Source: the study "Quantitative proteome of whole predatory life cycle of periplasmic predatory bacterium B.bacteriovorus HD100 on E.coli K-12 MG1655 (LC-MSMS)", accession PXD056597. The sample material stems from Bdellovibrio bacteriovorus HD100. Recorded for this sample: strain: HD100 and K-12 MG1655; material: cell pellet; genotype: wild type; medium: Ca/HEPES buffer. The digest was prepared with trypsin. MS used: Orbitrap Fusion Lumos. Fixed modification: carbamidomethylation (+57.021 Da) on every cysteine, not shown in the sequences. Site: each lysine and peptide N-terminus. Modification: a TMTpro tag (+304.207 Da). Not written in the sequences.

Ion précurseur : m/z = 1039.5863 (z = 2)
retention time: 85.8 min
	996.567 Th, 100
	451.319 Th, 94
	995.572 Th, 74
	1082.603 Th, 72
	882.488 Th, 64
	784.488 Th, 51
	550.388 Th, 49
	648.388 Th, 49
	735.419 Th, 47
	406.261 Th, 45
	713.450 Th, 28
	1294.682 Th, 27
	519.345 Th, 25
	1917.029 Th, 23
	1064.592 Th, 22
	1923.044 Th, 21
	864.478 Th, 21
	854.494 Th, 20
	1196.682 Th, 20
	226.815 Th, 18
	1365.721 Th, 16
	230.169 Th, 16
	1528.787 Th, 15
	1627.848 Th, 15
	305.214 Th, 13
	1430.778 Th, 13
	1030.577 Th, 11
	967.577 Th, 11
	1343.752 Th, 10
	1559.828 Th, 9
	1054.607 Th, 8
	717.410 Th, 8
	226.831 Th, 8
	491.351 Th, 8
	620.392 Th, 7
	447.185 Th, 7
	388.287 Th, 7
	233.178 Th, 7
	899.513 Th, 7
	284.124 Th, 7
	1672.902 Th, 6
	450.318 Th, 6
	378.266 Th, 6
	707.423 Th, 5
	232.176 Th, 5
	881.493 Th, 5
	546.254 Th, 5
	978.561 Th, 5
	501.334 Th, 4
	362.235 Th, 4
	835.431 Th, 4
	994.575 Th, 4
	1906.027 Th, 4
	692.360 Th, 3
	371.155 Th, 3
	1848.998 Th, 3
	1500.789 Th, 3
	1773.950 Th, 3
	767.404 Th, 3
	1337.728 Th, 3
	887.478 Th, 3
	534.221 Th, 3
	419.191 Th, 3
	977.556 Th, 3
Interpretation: TIESFLSPDAYVK
Confidence in the match: 99%
Elemental formula: C84[13C]14H154N16[15N]4O28 | Explained intensity: 87% | Cleavages seen: 12 of 12 | Source protein: Tail-specific protease (prc, Q6MP94) | Location: 547-559 | Taxon: Bdellovibrio bacteriovorus | Order taken from the database: none
Peak assignments:
	996.567 Th, 100 [y6]
	451.319 Th, 94 [y1]
	995.572 Th, 74 [b6]
	1082.603 Th, 72 [b7]
	882.488 Th, 64 [b5]
	784.488 Th, 51 [y4]
	550.388 Th, 49 [y2]
	648.388 Th, 49 [b3]
	735.419 Th, 47 [b4]
	406.261 Th, 45 [b1]
	713.450 Th, 28 [y3]
	1294.682 Th, 27 [b9]
	519.345 Th, 25 [b2]
	1917.029 Th, 23 [?]
	1064.592 Th, 22 [b7-H2O]
	1923.044 Th, 21 [?]
	864.478 Th, 21 [b5-H2O]
	854.494 Th, 20 [a5]
	1196.682 Th, 20 [y8]
	226.815 Th, 18 [?]
	1365.721 Th, 16 [b10]
	230.169 Th, 16 [?]
	1528.787 Th, 15 [b11]
	1627.848 Th, 15 [b12]
	305.214 Th, 13 [whole tag]
	1430.778 Th, 13 [y10]
	1030.577 Th, 11 [parent-H2O^2]
	967.577 Th, 11 [a6]
	1343.752 Th, 10 [y9]
	1559.828 Th, 9 [y11]
	1054.607 Th, 8 [a7]
	717.410 Th, 8 [b4-H2O]
	226.831 Th, 8 [?]
	491.351 Th, 8 [a2]
	620.392 Th, 7 [a3]
	447.185 Th, 7 [int. PDAY]
	388.287 Th, 7 [?]
	233.178 Th, 7 [?]
	899.513 Th, 7 [y5]
	284.124 Th, 7 [int. PDA]
	1672.902 Th, 6 [y12]
	450.318 Th, 6 [?]
	378.266 Th, 6 [a1]
	707.423 Th, 5 [a4]
	232.176 Th, 5 [?]
	881.493 Th, 5 [?]
	546.254 Th, 5 [int. PDAYV]
	978.561 Th, 5 [y6-H2O]
	501.334 Th, 4 [b2-H2O]
	362.235 Th, 4 [?]
	835.431 Th, 4 [?]
	994.575 Th, 4 [?]
	1906.027 Th, 4 [?]
	692.360 Th, 3 [?]
	371.155 Th, 3 [int. SPDA]
	1848.998 Th, 3 [?]
	1500.789 Th, 3 [a11]
	1773.950 Th, 3 [?]
	767.404 Th, 3 [?]
	1337.728 Th, 3 [a10]
	887.478 Th, 3 [?]
	534.221 Th, 3 [?]
	419.191 Th, 3 [?]
	977.556 Th, 3 [b6-H2O]